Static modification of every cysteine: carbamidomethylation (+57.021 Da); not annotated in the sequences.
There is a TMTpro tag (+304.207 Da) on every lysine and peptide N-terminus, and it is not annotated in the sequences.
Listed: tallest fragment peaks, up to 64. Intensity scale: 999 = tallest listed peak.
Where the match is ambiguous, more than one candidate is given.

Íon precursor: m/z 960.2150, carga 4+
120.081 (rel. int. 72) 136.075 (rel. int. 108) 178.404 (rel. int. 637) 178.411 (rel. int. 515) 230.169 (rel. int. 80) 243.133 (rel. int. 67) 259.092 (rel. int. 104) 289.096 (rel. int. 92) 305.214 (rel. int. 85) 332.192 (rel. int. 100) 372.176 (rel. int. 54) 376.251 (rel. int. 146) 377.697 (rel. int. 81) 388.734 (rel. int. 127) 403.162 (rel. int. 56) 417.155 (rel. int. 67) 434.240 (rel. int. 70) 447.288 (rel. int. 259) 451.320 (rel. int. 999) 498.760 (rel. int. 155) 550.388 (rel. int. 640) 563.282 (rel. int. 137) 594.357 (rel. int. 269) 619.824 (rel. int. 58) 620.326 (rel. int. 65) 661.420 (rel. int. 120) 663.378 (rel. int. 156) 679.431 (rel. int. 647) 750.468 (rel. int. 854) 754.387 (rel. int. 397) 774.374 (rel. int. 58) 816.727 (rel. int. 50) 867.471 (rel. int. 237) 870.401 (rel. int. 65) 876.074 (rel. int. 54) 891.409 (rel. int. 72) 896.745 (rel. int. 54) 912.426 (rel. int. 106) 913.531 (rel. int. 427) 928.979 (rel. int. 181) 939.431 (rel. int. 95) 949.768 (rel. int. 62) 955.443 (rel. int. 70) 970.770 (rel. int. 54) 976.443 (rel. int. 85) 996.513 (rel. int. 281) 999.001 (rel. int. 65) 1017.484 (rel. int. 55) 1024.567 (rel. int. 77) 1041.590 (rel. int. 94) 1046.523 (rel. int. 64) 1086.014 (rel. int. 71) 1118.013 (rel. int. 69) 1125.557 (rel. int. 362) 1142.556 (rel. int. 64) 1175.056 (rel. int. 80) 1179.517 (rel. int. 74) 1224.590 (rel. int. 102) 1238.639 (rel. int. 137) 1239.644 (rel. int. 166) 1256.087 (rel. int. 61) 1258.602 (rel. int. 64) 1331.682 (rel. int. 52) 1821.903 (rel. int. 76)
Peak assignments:
| m/z | ion |
|---|---|
| 451.320 | y1 |
| 750.468 | y4 |
| 679.431 | y3 |
| 550.388 | y2 |
| 913.531 | y5 |
| 754.387 | b4 |
| 1125.557 | b7 |
| 996.513 | b6 |
| 594.357 | b3 |
| 447.288 | b2 |
| 867.471 | b5 |
| 1239.644 | b8 M+1 |
| 376.251 | b1 |
| 1238.639 | b8 |
| 661.420 | y3-18 |
| 136.075 | imm Y |
| 259.092 | int. EE |
| 1041.590 | y6 |
| 289.096 | int. CQ |
| 305.214 | whole tag |
| 1024.567 | y6-17 |
| 120.081 | imm F |
| 417.155 | int. CQQ |
| 243.133 | int. LE |
| 403.162 | int. CLE |
| 372.176 | int. LEE |
Candidate sequences: {"AAFCLEELM[Oxidation]M[Oxidation]TNPHNHLYCQQYAEVK": 0.99}
Mods: oxidation on M9 and oxidation on M10
Elemental formula: C155[13C]14H259N39[15N]4O50S4
Precursor mass error: +0.8 ppm
Bond coverage: 14 of 25
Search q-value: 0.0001
Observed mass: 3836.831 Da
Order not fixed by the main ion series: M9-Q20

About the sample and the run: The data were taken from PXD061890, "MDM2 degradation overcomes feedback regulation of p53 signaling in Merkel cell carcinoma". Organism(s): Homo sapiens. Peptides were generated by digestion with trypsin. Instrument = Orbitrap Fusion Lumos; fragmentation = HCD.